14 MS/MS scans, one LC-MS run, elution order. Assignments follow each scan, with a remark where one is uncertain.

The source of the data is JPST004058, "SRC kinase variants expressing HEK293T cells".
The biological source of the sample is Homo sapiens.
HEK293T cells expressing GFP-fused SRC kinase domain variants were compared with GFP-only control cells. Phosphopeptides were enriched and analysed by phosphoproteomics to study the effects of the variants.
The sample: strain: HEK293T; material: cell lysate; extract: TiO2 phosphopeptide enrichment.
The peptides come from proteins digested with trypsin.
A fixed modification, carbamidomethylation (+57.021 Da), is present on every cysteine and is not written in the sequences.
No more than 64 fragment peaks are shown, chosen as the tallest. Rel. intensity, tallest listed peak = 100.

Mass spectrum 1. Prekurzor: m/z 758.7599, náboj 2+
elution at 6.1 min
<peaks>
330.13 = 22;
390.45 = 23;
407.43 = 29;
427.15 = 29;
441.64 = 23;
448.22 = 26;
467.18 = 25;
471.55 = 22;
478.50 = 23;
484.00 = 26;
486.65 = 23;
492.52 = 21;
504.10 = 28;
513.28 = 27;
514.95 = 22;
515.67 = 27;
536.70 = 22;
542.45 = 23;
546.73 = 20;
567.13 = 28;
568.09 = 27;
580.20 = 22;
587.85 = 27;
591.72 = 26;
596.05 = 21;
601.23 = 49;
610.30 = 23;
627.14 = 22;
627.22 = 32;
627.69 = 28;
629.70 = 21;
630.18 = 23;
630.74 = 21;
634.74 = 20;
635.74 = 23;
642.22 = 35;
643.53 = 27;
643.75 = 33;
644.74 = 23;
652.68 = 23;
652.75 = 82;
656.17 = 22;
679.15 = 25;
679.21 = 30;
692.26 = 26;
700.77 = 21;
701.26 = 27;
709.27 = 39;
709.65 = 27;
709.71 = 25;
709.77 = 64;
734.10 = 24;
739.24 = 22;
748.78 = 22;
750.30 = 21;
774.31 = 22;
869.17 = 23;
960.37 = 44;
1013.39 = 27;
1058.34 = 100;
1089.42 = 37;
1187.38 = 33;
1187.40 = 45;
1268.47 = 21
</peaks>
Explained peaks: 642.22 = y5, 1058.34 = y9, 1187.38 = y10, 330.13 = b3, 739.24 = y6-H2O, 774.31 = y7-H3PO4, 960.37 = y9-H3PO4, 1089.42 = y10-H3PO4, 627.22 = b6-H2O, 1013.39 = b9-H2O, 643.75 = b12-H3PO4++, 709.77 = p-H3PO4++
Rank 1: EAEEGEDDRDS(+79.97)AN (prob. 80%)

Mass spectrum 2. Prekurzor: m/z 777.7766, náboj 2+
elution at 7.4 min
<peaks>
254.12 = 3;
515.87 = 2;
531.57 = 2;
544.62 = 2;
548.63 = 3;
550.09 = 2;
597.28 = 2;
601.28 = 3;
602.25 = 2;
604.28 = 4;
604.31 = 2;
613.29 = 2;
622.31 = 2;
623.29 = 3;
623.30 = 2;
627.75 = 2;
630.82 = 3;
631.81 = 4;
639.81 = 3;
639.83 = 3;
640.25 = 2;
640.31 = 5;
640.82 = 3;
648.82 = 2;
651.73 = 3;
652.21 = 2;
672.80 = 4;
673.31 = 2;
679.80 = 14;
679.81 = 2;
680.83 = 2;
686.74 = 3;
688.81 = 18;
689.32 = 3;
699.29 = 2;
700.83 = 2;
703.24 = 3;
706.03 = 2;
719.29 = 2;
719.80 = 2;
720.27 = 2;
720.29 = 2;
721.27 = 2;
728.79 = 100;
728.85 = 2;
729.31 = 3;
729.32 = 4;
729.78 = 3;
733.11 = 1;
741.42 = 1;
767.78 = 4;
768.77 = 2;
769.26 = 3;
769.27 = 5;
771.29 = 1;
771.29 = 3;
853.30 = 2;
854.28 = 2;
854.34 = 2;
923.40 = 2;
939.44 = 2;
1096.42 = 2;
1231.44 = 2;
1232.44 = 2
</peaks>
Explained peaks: 604.28 = y5, 771.29 = y6, 1231.44 = y9, 673.31 = y6-H3PO4, 853.30 = b6-H3PO4, 728.79 = p-H3PO4++, 768.77 = p-H2O++, 769.26 = p-NH3++, 1232.44 = y9 13C
Rank 1: RS(+79.97)RS(+79.97)HS(+79.97)PMSNR (prob. 35%)

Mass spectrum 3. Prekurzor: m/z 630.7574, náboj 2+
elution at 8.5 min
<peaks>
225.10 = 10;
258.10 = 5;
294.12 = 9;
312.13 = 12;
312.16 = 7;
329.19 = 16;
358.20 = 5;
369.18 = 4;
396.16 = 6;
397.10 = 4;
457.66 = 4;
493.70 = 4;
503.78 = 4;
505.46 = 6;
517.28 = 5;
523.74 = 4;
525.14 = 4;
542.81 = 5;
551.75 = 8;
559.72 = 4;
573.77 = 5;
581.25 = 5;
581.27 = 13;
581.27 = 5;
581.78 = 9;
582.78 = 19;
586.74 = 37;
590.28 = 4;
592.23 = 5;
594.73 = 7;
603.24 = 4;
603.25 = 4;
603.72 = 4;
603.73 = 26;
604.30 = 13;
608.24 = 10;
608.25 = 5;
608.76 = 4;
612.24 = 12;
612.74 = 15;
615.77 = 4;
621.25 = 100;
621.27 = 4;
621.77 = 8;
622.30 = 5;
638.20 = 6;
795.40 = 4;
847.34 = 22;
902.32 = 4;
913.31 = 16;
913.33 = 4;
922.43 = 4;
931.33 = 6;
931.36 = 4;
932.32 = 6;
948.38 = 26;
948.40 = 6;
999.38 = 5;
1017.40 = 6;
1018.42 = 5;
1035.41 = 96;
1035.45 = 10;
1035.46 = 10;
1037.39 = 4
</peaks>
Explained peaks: 329.19 = y3, 604.30 = y6, 847.34 = y7, 948.38 = y8, 1035.41 = y9, 586.74 = y10++, 225.10 = b2, 312.13 = b3, 931.33 = b8, 312.16 = y3-NH3, 931.36 = y8-NH3, 1017.40 = y9-H2O, 294.12 = b3-H2O, 638.20 = b5-H2O, 913.31 = b8-H2O, 581.27 = p-H3PO4++, 621.25 = p-H2O++
Rank 1: SHSTY(+79.97)SSTPGR via the M+1 peak (prob. 90%)
Modifications: phosphorylation on Y5
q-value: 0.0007
Species: Homo sapiens

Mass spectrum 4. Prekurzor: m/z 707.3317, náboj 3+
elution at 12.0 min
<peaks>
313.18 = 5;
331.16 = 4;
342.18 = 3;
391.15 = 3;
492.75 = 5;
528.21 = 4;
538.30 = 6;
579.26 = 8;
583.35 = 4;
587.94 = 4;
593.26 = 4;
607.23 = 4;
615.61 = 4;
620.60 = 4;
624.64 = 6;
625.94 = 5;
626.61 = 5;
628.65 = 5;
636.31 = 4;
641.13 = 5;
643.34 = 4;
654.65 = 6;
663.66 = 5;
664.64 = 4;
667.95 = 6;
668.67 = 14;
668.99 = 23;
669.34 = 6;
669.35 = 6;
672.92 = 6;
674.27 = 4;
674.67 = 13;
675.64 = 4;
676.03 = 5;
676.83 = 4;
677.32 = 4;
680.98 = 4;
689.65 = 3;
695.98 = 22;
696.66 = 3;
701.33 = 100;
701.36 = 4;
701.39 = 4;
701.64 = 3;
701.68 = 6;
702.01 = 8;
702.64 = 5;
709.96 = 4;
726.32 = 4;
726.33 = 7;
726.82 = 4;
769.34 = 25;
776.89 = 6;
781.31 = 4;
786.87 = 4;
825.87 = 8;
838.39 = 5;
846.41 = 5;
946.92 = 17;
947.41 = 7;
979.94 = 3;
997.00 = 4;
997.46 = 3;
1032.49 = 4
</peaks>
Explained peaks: 593.26 = y10++, 769.34 = y14++, 825.87 = y15++, 946.92 = y17++, 664.64 = y18+++, 342.18 = b3, 313.18 = y3-H2O, 676.83 = y13-H3PO4++, 776.89 = y15-H3PO4++, 1032.49 = b10-NH3, 846.41 = b16-H3PO4++, 674.67 = p-H3PO4+++, 701.33 = p-H2O+++
Rank 1: QVNQISGAHNTSDKQT(+79.97)PSK (prob. 40%) / QVNQISGAHNTSDKQTPS(+79.97)K (prob. 20%) / QVNQISGAHNTS(+79.97)DKQTPSK (prob. 15%) / QVNQISGAHNT(+79.97)SDKQTPSK (prob. 5%)
Positional isomers that this scan does not fully resolve.

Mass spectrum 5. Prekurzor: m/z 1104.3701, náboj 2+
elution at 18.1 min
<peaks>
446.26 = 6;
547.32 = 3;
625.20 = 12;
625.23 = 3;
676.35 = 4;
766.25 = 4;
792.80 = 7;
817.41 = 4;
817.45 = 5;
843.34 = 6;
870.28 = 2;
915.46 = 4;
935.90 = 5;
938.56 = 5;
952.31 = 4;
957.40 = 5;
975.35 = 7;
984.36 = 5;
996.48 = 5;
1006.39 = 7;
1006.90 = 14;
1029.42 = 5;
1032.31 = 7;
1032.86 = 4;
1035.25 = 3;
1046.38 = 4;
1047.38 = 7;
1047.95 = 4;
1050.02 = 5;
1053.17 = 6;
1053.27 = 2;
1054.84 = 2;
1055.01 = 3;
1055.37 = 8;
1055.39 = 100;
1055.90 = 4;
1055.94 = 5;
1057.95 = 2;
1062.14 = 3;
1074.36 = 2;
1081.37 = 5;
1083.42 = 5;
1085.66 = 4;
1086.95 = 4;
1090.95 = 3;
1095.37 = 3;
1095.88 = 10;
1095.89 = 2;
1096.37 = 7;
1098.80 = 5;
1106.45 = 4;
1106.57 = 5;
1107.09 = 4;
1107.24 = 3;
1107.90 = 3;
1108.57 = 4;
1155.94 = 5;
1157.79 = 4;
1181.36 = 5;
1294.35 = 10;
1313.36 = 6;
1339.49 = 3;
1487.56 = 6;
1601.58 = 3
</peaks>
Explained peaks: 446.26 = y4, 547.32 = y5, 676.35 = y6, 843.34 = y7, 1029.42 = y9, 1339.49 = y11, 625.20 = b5, 1294.35 = b10, 952.31 = b8-H3PO4, 1055.39 = p-H3PO4++, 1095.37 = p-H2O++
Rank 1: GRES(+79.97)DEDT(+79.97)EDAS(+79.97)ETDLAK (prob. 55%)

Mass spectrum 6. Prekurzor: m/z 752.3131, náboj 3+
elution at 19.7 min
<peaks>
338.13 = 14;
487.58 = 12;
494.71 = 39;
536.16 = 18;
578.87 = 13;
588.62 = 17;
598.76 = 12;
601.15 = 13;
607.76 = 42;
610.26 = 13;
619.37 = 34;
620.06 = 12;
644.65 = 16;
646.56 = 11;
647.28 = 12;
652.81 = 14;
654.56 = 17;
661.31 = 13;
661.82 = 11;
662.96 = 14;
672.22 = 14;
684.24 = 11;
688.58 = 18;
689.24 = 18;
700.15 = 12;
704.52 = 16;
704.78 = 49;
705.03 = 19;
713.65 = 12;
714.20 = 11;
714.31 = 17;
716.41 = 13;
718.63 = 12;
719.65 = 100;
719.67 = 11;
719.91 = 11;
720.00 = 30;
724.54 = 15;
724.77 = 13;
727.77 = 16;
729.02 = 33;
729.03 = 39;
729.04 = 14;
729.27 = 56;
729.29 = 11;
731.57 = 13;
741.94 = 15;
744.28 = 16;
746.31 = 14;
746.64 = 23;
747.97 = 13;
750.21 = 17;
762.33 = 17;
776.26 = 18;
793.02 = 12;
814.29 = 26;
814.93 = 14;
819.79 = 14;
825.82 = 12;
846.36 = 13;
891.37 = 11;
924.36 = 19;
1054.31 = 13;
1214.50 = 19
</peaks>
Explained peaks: 762.33 = y8, 891.37 = y9, 494.71 = y10++, 607.76 = y12++, 684.24 = b5, 598.76 = y12-H2O++
Rank 1: KS(+79.97)CVEEPEPEPEAAEGDGDK via the M+2 peak (prob. 50%)

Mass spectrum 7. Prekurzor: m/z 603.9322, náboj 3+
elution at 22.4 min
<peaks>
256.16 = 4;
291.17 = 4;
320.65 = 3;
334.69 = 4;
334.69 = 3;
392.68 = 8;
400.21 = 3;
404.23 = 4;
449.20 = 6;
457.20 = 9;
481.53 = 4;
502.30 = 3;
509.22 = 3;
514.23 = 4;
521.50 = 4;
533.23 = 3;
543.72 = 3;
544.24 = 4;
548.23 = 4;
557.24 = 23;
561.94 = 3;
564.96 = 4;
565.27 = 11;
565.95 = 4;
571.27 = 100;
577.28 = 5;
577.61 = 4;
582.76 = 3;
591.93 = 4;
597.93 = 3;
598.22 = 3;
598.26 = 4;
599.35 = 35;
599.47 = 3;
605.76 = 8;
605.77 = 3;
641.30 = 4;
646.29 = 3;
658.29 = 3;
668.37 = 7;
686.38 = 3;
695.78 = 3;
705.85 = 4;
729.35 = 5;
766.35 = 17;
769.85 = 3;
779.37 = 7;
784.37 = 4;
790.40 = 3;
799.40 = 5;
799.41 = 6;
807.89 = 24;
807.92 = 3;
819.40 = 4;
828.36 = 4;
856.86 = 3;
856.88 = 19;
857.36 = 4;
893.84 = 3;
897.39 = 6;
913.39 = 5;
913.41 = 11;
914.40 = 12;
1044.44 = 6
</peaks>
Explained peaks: 502.30 = y4, 599.35 = y5, 766.35 = y6, 897.39 = y7, 449.20 = y7++, 828.36 = y14++, 856.88 = y15++, 784.37 = b8, 392.68 = b8++, 913.41 = b9, 457.20 = b9++, 1044.44 = b10, 291.17 = y5-H2O++, 668.37 = y6-H3PO4, 334.69 = y6-H3PO4++, 799.41 = y7-H3PO4, 400.21 = y7-H3PO4++, 779.37 = y14-H3PO4++, 807.89 = y15-H3PO4++, 557.24 = b11-H3PO4++, 605.76 = b12-H3PO4++, 695.78 = b13-NH3++, 571.27 = p-H3PO4+++, 597.93 = p-H2O+++, 598.26 = p-NH3+++
Rank 1: PGTGRDEAEMS(+79.97)PVVER (prob. 90%)
Modifications: phosphorylation on S11
Precursor error: -0.9 ppm
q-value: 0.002
Species: Homo sapiens

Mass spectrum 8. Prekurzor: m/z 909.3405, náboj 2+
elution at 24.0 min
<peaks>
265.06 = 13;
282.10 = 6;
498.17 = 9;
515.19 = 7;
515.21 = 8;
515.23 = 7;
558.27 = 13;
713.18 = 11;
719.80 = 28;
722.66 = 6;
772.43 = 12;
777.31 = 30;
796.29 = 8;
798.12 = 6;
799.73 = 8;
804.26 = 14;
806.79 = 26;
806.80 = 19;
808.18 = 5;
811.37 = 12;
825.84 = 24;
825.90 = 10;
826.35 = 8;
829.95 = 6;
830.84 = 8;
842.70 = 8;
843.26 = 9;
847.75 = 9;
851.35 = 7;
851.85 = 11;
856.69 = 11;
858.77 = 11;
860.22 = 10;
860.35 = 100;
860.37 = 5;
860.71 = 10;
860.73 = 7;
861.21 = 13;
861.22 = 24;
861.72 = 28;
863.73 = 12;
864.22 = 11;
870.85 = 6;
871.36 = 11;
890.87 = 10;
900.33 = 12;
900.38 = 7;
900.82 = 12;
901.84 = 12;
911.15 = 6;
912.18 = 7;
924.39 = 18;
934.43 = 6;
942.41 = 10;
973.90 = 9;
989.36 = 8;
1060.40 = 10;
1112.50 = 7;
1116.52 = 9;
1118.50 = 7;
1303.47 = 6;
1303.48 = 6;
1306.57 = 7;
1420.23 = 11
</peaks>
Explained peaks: 515.19 = y3, 942.41 = y7, 719.80 = y10++, 777.31 = y11++, 825.84 = y12++, 265.06 = b2, 989.36 = b7, 1060.40 = b8, 1303.48 = b10, 498.17 = y3-NH3, 924.39 = y7-H2O, 282.10 = b3-H3PO4, 860.35 = p-H3PO4++, 900.33 = p-H2O++, 900.82 = p-NH3++
Rank 1: S(+79.97)PDPY(+79.97)RLAQDPY(+79.97)R (prob. 98%)
Modifications: phosphorylation on S1, phosphorylation on Y5 and phosphorylation on Y12
Precursor error: +2.2 ppm
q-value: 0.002
Species: Homo sapiens

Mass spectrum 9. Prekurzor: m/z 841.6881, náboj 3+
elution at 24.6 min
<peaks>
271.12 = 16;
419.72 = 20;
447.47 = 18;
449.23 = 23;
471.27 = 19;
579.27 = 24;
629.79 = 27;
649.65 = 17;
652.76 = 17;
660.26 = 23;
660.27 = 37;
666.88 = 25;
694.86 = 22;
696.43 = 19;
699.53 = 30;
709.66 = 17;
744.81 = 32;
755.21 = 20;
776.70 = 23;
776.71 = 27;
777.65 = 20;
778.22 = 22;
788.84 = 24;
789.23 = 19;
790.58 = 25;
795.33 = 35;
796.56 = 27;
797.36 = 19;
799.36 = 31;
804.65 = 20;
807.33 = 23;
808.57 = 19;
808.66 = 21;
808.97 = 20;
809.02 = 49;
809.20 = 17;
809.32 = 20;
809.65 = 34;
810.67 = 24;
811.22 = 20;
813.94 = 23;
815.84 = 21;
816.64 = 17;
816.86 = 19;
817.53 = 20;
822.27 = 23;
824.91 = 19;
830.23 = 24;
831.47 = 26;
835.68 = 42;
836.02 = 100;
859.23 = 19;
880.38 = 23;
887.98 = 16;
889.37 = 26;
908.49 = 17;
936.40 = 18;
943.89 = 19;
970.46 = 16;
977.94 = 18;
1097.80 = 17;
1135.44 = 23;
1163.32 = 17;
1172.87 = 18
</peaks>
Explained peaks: no assignments
Rank 1: no confident match

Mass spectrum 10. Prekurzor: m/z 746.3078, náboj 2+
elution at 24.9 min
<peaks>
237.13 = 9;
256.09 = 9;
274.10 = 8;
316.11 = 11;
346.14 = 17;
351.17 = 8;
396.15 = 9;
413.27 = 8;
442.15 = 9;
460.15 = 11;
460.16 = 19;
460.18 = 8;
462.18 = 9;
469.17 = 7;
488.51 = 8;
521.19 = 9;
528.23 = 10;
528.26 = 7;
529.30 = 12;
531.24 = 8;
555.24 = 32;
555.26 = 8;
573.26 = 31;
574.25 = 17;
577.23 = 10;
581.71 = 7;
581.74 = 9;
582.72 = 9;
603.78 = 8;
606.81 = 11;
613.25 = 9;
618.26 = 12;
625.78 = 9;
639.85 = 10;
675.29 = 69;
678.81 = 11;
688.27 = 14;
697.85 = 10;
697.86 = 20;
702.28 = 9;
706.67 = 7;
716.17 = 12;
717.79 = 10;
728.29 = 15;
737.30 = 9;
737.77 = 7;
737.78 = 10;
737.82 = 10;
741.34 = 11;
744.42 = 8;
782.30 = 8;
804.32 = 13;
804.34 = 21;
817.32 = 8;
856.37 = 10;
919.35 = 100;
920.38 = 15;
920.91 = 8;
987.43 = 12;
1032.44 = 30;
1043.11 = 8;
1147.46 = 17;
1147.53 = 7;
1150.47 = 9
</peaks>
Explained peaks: 618.26 = y4, 675.29 = y5, 804.32 = y6, 919.35 = y7, 460.18 = y7++, 1032.44 = y8, 1147.46 = y9, 717.79 = y12++, 274.10 = b3, 460.16 = b5, 573.26 = b6, 688.27 = b7, 817.32 = b8, 987.43 = b10, 256.09 = b3-H2O, 442.15 = b5-H2O, 555.24 = b6-H2O, 737.30 = p-H2O++, 737.78 = p-NH3++
Rank 1: GSEADIDEGLY(+79.97)SR (prob. 99%)
Modifications: phosphorylation on Y11
Precursor error: +5.6 ppm
Species: Homo sapiens
Cleavage: one end was not made by the enzyme

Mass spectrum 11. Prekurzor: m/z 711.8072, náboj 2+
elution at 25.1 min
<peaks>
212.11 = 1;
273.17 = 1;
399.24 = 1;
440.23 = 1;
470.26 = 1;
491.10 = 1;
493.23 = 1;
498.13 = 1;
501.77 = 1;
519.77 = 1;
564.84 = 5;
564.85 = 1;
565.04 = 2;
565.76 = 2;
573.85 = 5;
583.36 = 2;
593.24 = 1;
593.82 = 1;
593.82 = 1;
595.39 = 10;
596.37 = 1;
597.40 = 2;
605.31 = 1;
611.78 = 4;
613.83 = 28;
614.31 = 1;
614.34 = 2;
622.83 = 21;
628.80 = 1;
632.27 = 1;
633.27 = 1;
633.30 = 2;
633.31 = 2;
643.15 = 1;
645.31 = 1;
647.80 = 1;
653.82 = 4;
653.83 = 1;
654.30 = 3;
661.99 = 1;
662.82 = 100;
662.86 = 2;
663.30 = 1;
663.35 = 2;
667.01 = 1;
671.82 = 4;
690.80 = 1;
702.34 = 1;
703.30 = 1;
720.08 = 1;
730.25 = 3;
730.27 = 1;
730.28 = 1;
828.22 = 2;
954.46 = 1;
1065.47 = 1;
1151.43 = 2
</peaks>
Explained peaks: no assignments
Rank 1: no peptide assigned

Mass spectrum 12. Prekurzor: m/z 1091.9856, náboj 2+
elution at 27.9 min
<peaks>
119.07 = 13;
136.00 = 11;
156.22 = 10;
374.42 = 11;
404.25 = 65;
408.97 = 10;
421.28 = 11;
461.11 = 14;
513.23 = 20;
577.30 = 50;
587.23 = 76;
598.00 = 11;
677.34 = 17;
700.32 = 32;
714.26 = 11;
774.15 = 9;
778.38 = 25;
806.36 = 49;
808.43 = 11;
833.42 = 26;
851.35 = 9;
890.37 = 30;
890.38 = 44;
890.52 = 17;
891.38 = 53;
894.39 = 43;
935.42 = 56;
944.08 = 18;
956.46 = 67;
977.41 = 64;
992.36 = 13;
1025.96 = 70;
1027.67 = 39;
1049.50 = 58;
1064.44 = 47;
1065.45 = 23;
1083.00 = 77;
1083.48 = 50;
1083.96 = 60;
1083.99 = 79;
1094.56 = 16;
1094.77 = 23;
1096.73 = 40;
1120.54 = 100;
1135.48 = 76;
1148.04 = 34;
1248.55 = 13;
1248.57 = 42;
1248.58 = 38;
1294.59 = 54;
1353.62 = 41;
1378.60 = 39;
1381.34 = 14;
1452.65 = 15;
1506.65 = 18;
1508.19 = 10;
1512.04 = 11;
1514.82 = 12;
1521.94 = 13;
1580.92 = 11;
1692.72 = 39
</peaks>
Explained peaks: 890.38 = y7, 977.41 = y8, 1064.44 = y9, 1135.48 = y10, 1248.57 = y11, 1506.65 = y13, 806.36 = b7, 935.42 = b8, 778.38 = a7, 1083.00 = p-H2O++, 1083.48 = p-NH3++, 1083.99 = p-NH3++ 13C
Rank 1: YVTQGQEEIASSGTSY(+79.97)LNR (prob. 85%)
Modifications: phosphorylation on Y16
Precursor error: -0.6 ppm
Species: Homo sapiens
Cleavage: one end was not made by the enzyme

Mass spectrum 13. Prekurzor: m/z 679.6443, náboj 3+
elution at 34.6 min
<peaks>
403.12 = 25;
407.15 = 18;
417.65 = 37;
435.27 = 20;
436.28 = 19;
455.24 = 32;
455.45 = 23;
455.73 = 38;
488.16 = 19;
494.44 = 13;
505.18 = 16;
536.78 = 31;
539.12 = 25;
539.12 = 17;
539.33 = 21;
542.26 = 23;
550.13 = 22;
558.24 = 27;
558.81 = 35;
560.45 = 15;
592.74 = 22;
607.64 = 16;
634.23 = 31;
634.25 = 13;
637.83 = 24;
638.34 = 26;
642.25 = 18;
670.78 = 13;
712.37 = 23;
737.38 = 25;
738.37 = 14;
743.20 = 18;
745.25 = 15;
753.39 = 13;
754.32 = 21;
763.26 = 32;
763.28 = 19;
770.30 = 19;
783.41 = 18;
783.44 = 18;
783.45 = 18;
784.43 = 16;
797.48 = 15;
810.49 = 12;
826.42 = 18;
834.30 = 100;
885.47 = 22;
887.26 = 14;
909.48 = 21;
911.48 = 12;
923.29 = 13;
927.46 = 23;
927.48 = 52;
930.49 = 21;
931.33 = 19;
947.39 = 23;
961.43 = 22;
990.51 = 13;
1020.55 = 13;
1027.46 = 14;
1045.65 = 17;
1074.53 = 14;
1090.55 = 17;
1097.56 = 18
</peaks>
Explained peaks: 505.18 = y3, 634.23 = y4, 763.26 = y5, 834.30 = y6, 417.65 = y6++, 947.39 = y7, 826.42 = b8, 927.48 = b9, 1090.55 = b10, 488.16 = y3-NH3, 745.25 = y5-H2O, 961.43 = y16-H2O++, 737.38 = b7-H2O, 738.37 = b7-NH3, 909.48 = b9-H2O
Rank 1: PVLTQESATYIAEEY(+79.97)SR (prob. 90%)
Modifications: phosphorylation on Y15
Precursor error: -1.4 ppm
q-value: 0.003
Species: Homo sapiens

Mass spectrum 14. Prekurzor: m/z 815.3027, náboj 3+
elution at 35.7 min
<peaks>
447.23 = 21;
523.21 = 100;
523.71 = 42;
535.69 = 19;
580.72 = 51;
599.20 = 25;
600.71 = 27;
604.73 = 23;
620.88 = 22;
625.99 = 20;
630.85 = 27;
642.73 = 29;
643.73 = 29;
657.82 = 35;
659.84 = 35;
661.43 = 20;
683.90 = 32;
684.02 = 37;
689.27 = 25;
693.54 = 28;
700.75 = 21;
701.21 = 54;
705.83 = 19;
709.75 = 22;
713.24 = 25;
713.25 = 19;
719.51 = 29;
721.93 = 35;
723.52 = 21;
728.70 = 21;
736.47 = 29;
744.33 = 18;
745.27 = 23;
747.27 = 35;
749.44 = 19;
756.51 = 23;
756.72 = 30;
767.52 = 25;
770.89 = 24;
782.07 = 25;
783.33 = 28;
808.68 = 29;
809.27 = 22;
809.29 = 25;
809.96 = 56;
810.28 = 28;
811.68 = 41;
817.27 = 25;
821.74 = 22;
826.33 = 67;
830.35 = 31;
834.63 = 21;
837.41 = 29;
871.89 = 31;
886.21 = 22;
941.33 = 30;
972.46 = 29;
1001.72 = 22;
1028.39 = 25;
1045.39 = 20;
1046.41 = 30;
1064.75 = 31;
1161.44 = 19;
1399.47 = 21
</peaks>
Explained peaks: 447.23 = y4, 1045.39 = y9, 523.21 = y9++, 580.72 = y10++, 713.25 = b5, 826.33 = b6, 642.73 = b9++, 1399.47 = b10, 1028.39 = y9-NH3, 809.29 = p-H2O+++
Rank 1: HY(+79.97)GFQLY(+79.97)QSDPSGNY(+79.97)GGWK (prob. 25%)